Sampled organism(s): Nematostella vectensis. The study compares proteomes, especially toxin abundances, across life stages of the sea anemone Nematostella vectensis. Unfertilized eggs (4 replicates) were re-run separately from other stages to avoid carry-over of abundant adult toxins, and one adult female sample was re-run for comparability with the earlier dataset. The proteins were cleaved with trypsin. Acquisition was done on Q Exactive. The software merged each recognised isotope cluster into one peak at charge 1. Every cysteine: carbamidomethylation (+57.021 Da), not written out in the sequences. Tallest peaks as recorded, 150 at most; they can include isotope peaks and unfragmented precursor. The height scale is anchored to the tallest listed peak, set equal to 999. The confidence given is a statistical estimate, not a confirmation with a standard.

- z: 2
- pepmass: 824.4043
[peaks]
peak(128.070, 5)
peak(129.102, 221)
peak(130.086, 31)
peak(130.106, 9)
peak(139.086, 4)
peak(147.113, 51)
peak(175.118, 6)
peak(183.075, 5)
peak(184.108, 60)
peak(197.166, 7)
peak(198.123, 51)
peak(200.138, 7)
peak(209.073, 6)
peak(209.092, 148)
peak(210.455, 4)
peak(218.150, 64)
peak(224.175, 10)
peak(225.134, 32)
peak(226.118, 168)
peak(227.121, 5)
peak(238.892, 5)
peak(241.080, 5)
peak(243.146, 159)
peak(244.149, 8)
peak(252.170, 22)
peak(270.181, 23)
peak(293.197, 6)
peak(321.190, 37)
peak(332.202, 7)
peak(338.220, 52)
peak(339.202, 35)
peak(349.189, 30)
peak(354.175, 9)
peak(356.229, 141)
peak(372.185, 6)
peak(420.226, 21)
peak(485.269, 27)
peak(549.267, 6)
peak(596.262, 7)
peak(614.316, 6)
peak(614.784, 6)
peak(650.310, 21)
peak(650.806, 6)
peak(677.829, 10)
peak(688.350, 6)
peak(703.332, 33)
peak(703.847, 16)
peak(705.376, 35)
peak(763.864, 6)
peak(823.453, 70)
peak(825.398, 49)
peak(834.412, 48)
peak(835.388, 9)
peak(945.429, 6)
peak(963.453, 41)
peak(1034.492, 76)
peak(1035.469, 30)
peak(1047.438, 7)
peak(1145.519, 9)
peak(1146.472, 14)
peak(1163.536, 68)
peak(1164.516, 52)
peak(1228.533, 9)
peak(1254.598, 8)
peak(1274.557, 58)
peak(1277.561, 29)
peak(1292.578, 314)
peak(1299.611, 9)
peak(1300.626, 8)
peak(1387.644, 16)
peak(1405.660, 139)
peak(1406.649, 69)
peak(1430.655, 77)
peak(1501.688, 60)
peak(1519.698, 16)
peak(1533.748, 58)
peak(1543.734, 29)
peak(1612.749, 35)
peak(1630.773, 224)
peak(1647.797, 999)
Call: NKIEEAEEREAMAK
ID confidence: 99%
Alternatives: -
Modified residues: none; Formula: C67H114N20O26S; Mass error: +0.4 ppm; Bond coverage: 13 of 13; Organism: Nematostella vectensis
Peaks accounted for: 1647.797 is prec; 1292.578 is y11; 129.102 is y1-H2O; 226.118 is b2-NH3; 243.146 is b2; 356.229 is b3; 1405.660 is y12; 1430.655 is b12; 1034.492 is y9; 1163.536 is y10; 218.150 is y2; 1501.688 is b13; 1533.748 is y13; 1274.557 is y11-H2O; 338.220 is b3-H2O; 147.113 is y1; 834.412 is y7; 963.453 is y8; 339.202 is b3-NH3; 705.376 is y6; 703.332 is y12²⁺; 225.134 is b2-H2O; 130.086 is y1-NH3; 349.189 is y3; 485.269 is b4; 420.226 is y4; 650.310 is b11²⁺; 1387.644 is y12-H2O; 1299.611 is b11; 130.106 is y1-H2O+i; 1145.519 is y10-H2O; 244.149 is b2+i; 200.138 is y2-H2O; 549.267 is y5; 614.784 is b10²⁺; 614.316 is b5; 688.350 is y6-NH3; 227.121 is b2-NH3+i